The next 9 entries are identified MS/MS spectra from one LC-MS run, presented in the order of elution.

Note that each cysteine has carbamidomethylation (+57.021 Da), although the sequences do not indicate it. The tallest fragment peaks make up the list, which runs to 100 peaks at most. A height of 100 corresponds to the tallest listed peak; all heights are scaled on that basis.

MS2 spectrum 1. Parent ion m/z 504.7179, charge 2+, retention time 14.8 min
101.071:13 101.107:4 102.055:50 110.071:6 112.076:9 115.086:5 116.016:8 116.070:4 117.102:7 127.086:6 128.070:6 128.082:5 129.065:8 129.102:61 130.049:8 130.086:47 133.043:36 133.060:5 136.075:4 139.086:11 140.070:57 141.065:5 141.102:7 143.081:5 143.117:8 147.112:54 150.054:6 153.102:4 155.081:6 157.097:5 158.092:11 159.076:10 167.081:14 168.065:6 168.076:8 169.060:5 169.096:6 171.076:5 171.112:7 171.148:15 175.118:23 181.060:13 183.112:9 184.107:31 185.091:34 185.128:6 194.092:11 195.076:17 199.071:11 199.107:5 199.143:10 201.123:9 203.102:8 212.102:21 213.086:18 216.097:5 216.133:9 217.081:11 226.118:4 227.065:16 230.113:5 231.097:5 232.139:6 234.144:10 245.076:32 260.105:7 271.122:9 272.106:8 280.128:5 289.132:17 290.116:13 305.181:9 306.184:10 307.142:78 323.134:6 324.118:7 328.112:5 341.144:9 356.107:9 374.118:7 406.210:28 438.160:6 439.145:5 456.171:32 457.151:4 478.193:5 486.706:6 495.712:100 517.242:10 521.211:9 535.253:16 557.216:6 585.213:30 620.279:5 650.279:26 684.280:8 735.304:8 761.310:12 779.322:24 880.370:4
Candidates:
* QTEDEVCK | firm
Monoisotopic mass: 1007.4230 Da | Cleavages seen: 7 of 7 | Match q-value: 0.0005 | Organism: Brugia malayi | Observed mass: 1007.421 Da
Marked peaks: y1 = 147.112, y2 = 307.142, y3 = 406.210, y4 = 535.253, y5 = 650.279, y6 = 779.322, y7 = 880.370, b2 = 230.113, y1-H2O = 129.102, y1-NH3 = 130.086, y2-H2O = 289.132, y2-NH3 = 290.116, y4-H2O = 517.242, y6-H2O = 761.310, b2-H2O = 212.102, b2-NH3 = 213.086, b3-H2O = 341.144, b4-H2O = 456.171, b4-NH3 = 457.151, b5-H2O = 585.213, b6-H2O = 684.280, a1 = 101.071, precursor-H2O++ = 495.712, int(EDE-H2O) = 356.107, int(EDE) = 374.118, immonium K = 101.107, immonium E = 102.055, immonium C(cam) = 133.043

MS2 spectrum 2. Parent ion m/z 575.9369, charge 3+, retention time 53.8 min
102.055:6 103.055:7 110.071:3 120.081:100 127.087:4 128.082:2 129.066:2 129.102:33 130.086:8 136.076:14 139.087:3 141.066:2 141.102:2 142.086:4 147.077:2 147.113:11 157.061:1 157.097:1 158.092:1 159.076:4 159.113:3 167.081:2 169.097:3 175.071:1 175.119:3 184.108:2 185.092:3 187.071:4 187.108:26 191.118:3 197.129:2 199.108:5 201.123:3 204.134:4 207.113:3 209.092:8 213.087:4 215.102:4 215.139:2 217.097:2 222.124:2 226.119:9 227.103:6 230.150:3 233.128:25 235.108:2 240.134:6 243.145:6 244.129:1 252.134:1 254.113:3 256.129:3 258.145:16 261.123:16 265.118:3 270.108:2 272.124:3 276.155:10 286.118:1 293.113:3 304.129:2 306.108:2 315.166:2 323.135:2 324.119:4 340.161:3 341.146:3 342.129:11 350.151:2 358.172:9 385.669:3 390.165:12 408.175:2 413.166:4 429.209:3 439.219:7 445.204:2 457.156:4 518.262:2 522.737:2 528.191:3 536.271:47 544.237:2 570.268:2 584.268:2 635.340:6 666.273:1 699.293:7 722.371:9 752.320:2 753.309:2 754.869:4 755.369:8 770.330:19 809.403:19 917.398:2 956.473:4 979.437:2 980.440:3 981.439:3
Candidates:
* NKDPEDAFSSVPYEK | firm
Monoisotopic mass: 1724.7893 Da | Cleavages seen: 12 of 14 | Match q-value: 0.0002 | Observed mass: 1724.789 Da
Marked peaks: y1 = 147.113, y2 = 276.155, y3 = 439.219, y4 = 536.271, y5 = 635.340, y6 = 722.371, y7 = 809.403, y8 = 956.473, b2 = 243.145, b3 = 358.172, b5 = 584.268, b6 = 699.293, b6++ = 350.151, b7 = 770.330, b7++ = 385.669, b8 = 917.398, y1-H2O = 129.102, y1-NH3 = 130.086, y2-H2O = 258.145, y4-H2O = 518.262, b2-NH3 = 226.119, b3-H2O = 340.161, b3-NH3 = 341.146, b7-H2O = 752.320, b7-NH3 = 753.309, int(SS-CO) = 147.077, int(SS-H2O) = 157.061, int(DA-CO) = 159.076, int(SV-CO) = 159.113, int(SV-H2O) = 169.097, int(SS) = 175.071, int(DP-CO) = 185.092, int(DA) = 187.071, int(SV) = 187.108, int(VP) = 197.129, int(PE-CO) = 199.108, int(FS-CO) = 207.113, int(PE-H2O) = 209.092, int(DP) = 213.087, int(FS-H2O) = 217.097, int(PE) = 227.103, int(PY-CO) = 233.128, int(FS) = 235.108, int(KD) = 244.129, int(PY) = 261.123, int(YE-CO) = 265.118, int(YE) = 293.113, int(DPE-H2O) = 324.119, int(DPE) = 342.129, int(PYE) = 390.165, int(PEDA) = 413.166, int(DPED) = 457.156, immonium E = 102.055, immonium F = 120.081, immonium Y = 136.076

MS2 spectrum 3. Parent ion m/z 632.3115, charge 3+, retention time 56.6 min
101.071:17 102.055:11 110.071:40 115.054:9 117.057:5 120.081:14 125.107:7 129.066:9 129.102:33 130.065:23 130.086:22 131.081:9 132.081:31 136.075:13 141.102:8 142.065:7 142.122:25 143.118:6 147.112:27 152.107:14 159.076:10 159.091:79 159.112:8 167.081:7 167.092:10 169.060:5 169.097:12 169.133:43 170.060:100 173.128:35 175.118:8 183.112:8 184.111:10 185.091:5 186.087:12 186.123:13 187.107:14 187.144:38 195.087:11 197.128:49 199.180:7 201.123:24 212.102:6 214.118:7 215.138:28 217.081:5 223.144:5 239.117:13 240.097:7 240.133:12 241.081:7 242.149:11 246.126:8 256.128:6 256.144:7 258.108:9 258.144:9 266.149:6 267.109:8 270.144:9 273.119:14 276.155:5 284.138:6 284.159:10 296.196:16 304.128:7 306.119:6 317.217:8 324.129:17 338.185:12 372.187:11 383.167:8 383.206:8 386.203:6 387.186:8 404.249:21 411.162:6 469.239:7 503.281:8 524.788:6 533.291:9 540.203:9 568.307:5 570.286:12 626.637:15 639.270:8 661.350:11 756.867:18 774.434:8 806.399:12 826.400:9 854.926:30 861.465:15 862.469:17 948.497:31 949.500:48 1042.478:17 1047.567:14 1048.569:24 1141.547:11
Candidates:
* WPVSANVVSEGHEVQEK | good
Monoisotopic mass: 1893.9221 Da | Cleavages seen: 9 of 16 | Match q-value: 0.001 | Organism: Brugia malayi | Observed mass: 1893.913 Da
Marked peaks: y1 = 147.112, y2 = 276.155, y4 = 503.281, y7 = 826.400, y9 = 1042.478, y10 = 1141.547, y14++ = 756.867, y15++ = 806.399, y16++ = 854.926, y16+++ = 570.286, b2 = 284.138, b3 = 383.206, y1-H2O = 129.102, y1-NH3 = 130.086, y2-H2O = 258.144, y3-H2O = 386.203, y3-NH3 = 387.186, a2 = 256.144, precursor-NH3+++ = 626.637, int(PVS-H2O) = 266.149, int(SAN) = 273.119, int(PVS) = 284.159, int(EGH-H2O) = 306.119, int(EGH) = 324.129, int(VSAN) = 372.187, int(SEGH) = 411.162, int(PVSAN) = 469.239, int(PVSANV) = 568.307, immonium Q = 101.071, immonium E = 102.055, immonium H = 110.071, immonium W = 159.091
Apparently also in the isolation window: LTVSSLQESGLK (2+, m/z 631.35): b2 = 215.138, y3 = 317.217, y4 = 404.249, y5 = 533.291, y6 = 661.350, y7 = 774.434, y8 = 861.465, y9 = 948.497, y10 = 1047.567

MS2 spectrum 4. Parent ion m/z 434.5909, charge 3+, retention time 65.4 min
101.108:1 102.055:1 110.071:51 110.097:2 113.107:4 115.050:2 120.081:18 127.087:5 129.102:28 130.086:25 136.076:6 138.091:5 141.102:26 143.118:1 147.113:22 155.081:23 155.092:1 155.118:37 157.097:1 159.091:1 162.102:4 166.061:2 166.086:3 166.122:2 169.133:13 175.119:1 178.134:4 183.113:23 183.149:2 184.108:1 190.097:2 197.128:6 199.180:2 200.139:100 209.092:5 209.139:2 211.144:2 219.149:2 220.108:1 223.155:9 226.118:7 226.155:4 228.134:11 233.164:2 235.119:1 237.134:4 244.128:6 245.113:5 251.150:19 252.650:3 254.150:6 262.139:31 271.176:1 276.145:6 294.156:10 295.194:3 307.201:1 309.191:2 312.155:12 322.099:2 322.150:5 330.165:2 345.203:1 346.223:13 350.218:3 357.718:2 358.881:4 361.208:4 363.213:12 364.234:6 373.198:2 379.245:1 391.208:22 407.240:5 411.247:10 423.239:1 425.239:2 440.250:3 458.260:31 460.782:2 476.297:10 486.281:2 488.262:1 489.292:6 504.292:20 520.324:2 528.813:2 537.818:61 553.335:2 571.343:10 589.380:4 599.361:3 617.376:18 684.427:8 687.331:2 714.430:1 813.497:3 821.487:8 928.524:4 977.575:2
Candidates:
* NIPGVHLLPVDK | firm
Monoisotopic mass: 1300.7503 Da | Cleavages seen: 10 of 11 | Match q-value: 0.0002 | Organism: Brugia malayi | Observed mass: 1300.751 Da
Marked peaks: y1 = 147.113, y2 = 262.139, y3 = 361.208, y4 = 458.260, y5 = 571.343, y6 = 684.427, y7 = 821.487, y7++ = 411.247, y8++ = 460.782, y9 = 977.575, y9++ = 489.292, y10++ = 537.818, y10+++ = 358.881, b2 = 228.134, y1-H2O = 129.102, y1-NH3 = 130.086, y2-H2O = 244.128, y2-NH3 = 245.113, y4-H2O = 440.250, y5-H2O = 553.335, y10-H2O++ = 528.813, a2 = 200.139, int(PG-CO) = 127.087, int(PG) = 155.081, int(GV) = 157.097, int(PV-CO) = 169.133, int(IP-CO) = 183.149, int(PV) = 197.128, int(VH-CO) = 209.139, int(IP) = 211.144, int(HL-CO) = 223.155, int(VH) = 237.134, int(HL) = 251.150, int(PGV) = 254.150, int(GVH) = 294.156, int(PVD) = 312.155, int(VHL) = 350.218, int(HLL) = 364.234, int(PGVH) = 391.208, int(GVHL) = 407.240, int(LPVD) = 425.239, int(PGVHL) = 504.292, int(PGVHLL) = 617.376, immonium K = 101.108, immonium H = 110.071

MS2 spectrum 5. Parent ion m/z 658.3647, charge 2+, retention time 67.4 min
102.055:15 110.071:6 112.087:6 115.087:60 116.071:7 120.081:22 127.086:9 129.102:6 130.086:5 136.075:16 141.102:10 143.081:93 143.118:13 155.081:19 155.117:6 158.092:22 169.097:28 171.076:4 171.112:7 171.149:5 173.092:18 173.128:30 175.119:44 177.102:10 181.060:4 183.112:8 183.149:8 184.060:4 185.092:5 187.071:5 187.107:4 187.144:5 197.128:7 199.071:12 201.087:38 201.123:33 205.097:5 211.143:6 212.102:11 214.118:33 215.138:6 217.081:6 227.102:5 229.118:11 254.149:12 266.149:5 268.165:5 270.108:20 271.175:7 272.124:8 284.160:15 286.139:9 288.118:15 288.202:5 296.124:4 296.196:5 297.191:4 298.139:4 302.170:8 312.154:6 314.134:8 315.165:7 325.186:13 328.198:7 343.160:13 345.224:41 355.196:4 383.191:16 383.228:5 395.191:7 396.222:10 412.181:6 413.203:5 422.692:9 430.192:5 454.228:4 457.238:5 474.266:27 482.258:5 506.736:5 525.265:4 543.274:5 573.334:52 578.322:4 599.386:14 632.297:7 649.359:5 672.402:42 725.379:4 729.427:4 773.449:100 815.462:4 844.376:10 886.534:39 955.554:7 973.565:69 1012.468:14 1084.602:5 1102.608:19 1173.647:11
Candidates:
* AAAESLTVVEGLR | firm
Monoisotopic mass: 1314.7143 Da | Cleavages seen: 11 of 12 | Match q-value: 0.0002 | Organism: Brugia malayi | Observed mass: 1314.715 Da
Marked peaks: y1 = 175.119, y2 = 288.202, y3 = 345.224, y4 = 474.266, y5 = 573.334, y6 = 672.402, y7 = 773.449, y8 = 886.534, y9 = 973.565, y10 = 1102.608, y11 = 1173.647, b2 = 143.081, b3 = 214.118, b4 = 343.160, b5 = 430.192, b6 = 543.274, y1-NH3 = 158.092, y2-NH3 = 271.175, y3-NH3 = 328.198, y4-NH3 = 457.238, y9-H2O = 955.554, y10-H2O = 1084.602, y11-H2O++ = 578.322, b5-H2O = 412.181, b6-H2O = 525.265, b8-H2O = 725.379, a2 = 115.087, a4 = 315.165, precursor-H2O++ = 649.359, int(GL-CO) = 143.118, int(GL) = 171.112, int(AE-CO) = 173.092, int(SL-CO) = 173.128, int(SL-H2O) = 183.112, int(EG) = 187.071, int(LT-CO) = 187.144, int(LT-H2O) = 197.128, int(ES-H2O) = 199.071, int(AE) = 201.087, int(SL) = 201.123, int(LT) = 215.138, int(ES) = 217.081, int(VE) = 229.118, int(AES-H2O) = 270.108, int(AAE) = 272.124, int(SLT-H2O) = 284.160, int(VEG) = 286.139, int(AES) = 288.118, int(SLT) = 302.170, immonium E = 102.055, immonium R-NH3 = 112.087

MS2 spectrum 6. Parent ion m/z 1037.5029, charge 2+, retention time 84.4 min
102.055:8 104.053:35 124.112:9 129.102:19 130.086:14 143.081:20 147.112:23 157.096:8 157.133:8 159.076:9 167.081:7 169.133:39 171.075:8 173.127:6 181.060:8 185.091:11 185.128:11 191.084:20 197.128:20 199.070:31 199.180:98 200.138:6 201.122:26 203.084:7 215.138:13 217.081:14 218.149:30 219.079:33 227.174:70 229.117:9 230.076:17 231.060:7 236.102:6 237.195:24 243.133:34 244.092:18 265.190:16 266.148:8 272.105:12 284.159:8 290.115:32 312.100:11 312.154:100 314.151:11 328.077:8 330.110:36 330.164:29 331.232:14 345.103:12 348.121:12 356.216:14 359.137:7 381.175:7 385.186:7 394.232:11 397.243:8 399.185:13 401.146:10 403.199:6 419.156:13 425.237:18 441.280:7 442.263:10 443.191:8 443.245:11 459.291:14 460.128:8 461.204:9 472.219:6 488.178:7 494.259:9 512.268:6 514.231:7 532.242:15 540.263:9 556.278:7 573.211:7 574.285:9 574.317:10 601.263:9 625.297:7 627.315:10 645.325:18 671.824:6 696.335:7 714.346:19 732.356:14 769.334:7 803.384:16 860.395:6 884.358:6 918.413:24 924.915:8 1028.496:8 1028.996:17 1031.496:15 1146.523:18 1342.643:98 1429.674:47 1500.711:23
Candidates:
* ILESMASPVDLDNDDQLAK | firm
Monoisotopic mass: 2072.9936 Da | Cleavages seen: 15 of 18 | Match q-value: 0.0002 | Organism: Brugia malayi | Observed mass: 2072.991 Da
Marked peaks: y1 = 147.112, y2 = 218.149, y3 = 331.232, y4 = 459.291, y5 = 574.317, y7 = 803.384, y8 = 918.413, y9 = 1031.496, y10 = 1146.523, y12 = 1342.643, y12++ = 671.824, y13 = 1429.674, b2 = 227.174, b3 = 356.216, b4 = 443.245, b5 = 574.285, b6 = 645.325, b7 = 732.356, y1-H2O = 129.102, y1-NH3 = 130.086, y2-H2O = 200.138, y2-NH3 = 201.122, y4-H2O = 441.280, y4-NH3 = 442.263, b4-H2O = 425.237, b5-H2O = 556.278, b6-H2O = 627.315, b7-H2O = 714.346, a2 = 199.180, precursor-H2O++ = 1028.496, int(SP-CO) = 157.096, int(LA-CO) = 157.133, int(AS) = 159.076, int(SP-H2O) = 167.081, int(PV-CO) = 169.133, int(SP) = 185.091, int(LA) = 185.128, int(SM-CO) = 191.084, int(PV) = 197.128, int(ES-H2O) = 199.070, int(MA) = 203.084, int(LE-CO) = 215.138, int(ES) = 217.081, int(SM) = 219.079, int(DL) = 229.117, int(DN) = 230.076, int(DD) = 231.060, int(LE) = 243.133, int(DQ) = 244.092, int(SPV-H2O) = 266.148, int(SMA-H2O) = 272.105, int(SPV) = 284.159, int(SMA) = 290.115, int(PVD) = 312.154, int(ESM-H2O) = 330.110, int(LES) = 330.164, int(DND) = 345.103, int(ESM) = 348.121, int(SPVD) = 399.185, int(ESMA) = 419.156, int(DNDD) = 460.128, int(LESM) = 461.204, int(PVDLD) = 540.263, immonium E = 102.055, immonium M = 104.053, precursor-H2O++ 13C = 1028.996

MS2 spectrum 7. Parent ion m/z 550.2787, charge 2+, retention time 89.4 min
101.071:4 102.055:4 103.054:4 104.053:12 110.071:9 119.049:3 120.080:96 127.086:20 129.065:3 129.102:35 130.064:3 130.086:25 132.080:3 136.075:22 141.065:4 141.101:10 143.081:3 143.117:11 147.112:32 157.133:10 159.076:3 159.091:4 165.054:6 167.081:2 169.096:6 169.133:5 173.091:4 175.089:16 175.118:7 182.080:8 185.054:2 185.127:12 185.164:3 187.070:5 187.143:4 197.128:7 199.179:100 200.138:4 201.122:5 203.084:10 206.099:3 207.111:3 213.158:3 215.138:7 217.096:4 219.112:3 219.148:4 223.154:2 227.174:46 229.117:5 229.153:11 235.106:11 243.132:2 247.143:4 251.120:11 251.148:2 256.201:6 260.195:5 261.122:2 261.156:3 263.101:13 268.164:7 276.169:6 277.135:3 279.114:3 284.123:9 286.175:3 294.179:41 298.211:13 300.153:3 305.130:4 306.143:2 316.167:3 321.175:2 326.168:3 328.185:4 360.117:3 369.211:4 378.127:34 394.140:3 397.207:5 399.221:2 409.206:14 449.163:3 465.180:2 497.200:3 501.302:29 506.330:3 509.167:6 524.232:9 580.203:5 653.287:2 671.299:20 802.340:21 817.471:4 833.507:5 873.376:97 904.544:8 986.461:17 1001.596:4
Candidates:
* ILAMFDDFK | firm
Monoisotopic mass: 1098.5420 Da | Cleavages seen: 8 of 8 | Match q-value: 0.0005 | Organism: Brugia malayi | Observed mass: 1098.543 Da
Marked peaks: y1 = 147.112, y2 = 294.179, y3 = 409.206, y4 = 524.232, y5 = 671.299, y6 = 802.340, y7 = 873.376, y8 = 986.461, b2 = 227.174, b3 = 298.211, y1-H2O = 129.102, y1-NH3 = 130.086, y2-H2O = 276.169, y5-H2O = 653.287, a2 = 199.179, int(LA-CO) = 157.133, int(AM-CO) = 175.089, int(LA) = 185.127, int(AM) = 203.084, int(FD-CO) = 235.106, int(MF-CO) = 251.120, int(FD) = 263.101, int(MF) = 279.114, int(LAM) = 316.167, int(FDD) = 378.127, int(MFD) = 394.140, int(AMFD) = 465.180, int(MFDD) = 509.167, immonium M = 104.053, immonium F = 120.080
Apparently also in the isolation window: VPADIVFVIK (2+, m/z 550.84): b2 = 197.128, y2 = 260.195, b3 = 268.164, y4 = 506.330, y7 = 833.507, y8 = 904.544, y9 = 1001.596

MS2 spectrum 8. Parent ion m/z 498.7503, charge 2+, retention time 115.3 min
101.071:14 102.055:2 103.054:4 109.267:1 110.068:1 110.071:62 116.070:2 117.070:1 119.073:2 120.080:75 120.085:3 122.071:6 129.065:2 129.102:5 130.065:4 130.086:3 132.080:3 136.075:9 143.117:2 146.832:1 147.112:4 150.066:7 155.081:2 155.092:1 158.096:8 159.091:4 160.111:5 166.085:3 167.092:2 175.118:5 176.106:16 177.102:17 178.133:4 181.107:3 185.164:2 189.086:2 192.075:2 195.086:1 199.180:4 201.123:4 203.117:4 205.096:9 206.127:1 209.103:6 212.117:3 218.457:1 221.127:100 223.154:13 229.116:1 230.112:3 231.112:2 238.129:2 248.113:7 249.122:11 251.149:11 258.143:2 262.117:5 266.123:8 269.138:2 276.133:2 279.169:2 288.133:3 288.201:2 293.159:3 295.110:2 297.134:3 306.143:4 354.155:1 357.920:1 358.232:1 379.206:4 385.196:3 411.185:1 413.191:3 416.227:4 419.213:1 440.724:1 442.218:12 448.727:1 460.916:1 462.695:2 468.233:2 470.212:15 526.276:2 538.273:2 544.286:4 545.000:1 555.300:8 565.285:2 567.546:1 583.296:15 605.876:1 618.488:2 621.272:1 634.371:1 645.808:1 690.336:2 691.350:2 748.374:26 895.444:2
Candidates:
* TFGFGAHIF | firm
Monoisotopic mass: 995.4865 Da | Cleavages seen: 7 of 8 | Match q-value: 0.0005 | Organism: Brugia malayi | Observed mass: 995.486 Da
Marked peaks: y1 = 166.085, y2 = 279.169, y3 = 416.227, y5 = 544.286, y6 = 691.350, y7 = 748.374, y8 = 895.444, b2 = 249.122, b3 = 306.143, b2-H2O = 231.112, b3-H2O = 288.133, a2 = 221.127, int(GA-CO) = 101.071, int(GA) = 129.065, int(FG-CO) = 177.102, int(AH-CO) = 181.107, int(FG) = 205.096, int(AH) = 209.103, int(HI-CO) = 223.154, int(HI) = 251.149, int(GFG) = 262.117, int(GAH) = 266.123, int(FGA) = 276.133, int(GAHI) = 379.206, int(FGAH) = 413.191, immonium H = 110.071, immonium F = 120.080

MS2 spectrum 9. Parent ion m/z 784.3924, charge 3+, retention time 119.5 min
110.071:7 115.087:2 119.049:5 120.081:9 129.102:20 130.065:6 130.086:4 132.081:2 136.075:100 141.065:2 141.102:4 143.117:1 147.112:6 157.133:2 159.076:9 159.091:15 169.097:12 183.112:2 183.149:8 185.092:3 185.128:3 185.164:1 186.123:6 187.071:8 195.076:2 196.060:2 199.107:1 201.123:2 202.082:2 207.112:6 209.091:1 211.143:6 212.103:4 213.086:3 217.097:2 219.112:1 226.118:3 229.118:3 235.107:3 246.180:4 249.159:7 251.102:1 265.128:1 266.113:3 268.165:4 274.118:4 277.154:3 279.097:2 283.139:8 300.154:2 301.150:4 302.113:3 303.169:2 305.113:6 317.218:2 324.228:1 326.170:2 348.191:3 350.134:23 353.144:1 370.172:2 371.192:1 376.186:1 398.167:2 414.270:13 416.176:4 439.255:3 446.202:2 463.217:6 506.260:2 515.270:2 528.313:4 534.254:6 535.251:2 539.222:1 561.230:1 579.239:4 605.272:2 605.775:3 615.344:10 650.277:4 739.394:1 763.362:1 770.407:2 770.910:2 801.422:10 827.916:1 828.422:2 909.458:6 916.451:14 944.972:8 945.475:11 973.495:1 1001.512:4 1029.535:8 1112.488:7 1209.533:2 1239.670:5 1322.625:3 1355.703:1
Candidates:
* DAYLAYDGKDPILDWSNPAVK | firm
Monoisotopic mass: 2350.1481 Da | Cleavages seen: 17 of 20 | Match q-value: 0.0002 | Observed mass: 2350.155 Da
Marked peaks: y1 = 147.112, y2 = 246.180, y3 = 317.218, y4 = 414.270, y5 = 528.313, y6 = 615.344, y7 = 801.422, y8 = 916.451, y9 = 1029.535, y9++ = 515.270, y11 = 1239.670, y14++ = 770.407, y15++ = 827.916, y16++ = 909.458, y17++ = 944.972, y18++ = 1001.512, b2 = 187.071, b3 = 350.134, b4 = 463.217, b5 = 534.254, b10 = 1112.488, b11 = 1209.533, b11++ = 605.272, b12 = 1322.625, y1-H2O = 129.102, y1-NH3 = 130.086, y9-H2O++ = 506.260, a2 = 159.076, int(PA-CO) = 141.102, int(LA-CO) = 157.133, int(PA) = 169.097, int(PI-CO) = 183.149, int(DP-CO) = 185.092, int(LA) = 185.128, int(GK) = 186.123, int(LD-CO) = 201.123, int(SN) = 202.082, int(AY-CO) = 207.112, int(PI) = 211.143, int(NP) = 212.103, int(DP) = 213.086, int(LD) = 229.118, int(AY) = 235.107, int(YL-CO) = 249.159, int(YD-CO) = 251.102, int(PAV) = 268.165, int(WS) = 274.118, int(YL) = 277.154, int(YD) = 279.097, int(NPA) = 283.139, int(DGK) = 301.150, int(DW) = 302.113, int(PIL) = 324.228, int(DPI) = 326.170, int(AYL) = 348.191, int(SNPA) = 370.172, int(DGKD) = 416.176, int(DPIL) = 439.255, immonium Y = 136.075, immonium W = 159.091, b11++ 13C = 605.775, y14++ 13C = 770.910, y15++ 13C = 828.422, y17++ 13C = 945.475

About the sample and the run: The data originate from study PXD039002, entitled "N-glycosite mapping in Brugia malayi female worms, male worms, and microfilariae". The sample is from Brugia malayi. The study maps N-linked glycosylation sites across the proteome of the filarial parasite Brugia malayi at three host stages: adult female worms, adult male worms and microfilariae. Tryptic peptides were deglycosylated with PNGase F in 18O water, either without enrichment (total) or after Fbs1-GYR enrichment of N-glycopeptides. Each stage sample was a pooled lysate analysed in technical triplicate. Worm lysis in SDS/DTT, FASP trypsin digestion, optional Fbs1-GYR N-glycopeptide enrichment, PNGase F deglycosylation in 18O water; nanoLC C18 (Aurora 25 cm) 180 min gradient, Q Exactive, top-10 stepped-energy HCD, technical triplicates. The sample: material: microfilariae; time: microfilariae; treatment: PNGase F deglycosylation in 18O water; extract: total tryptic peptides (no enrichment). The digestion used trypsin. Spectra were recorded on Q Exactive using HCD fragmentation.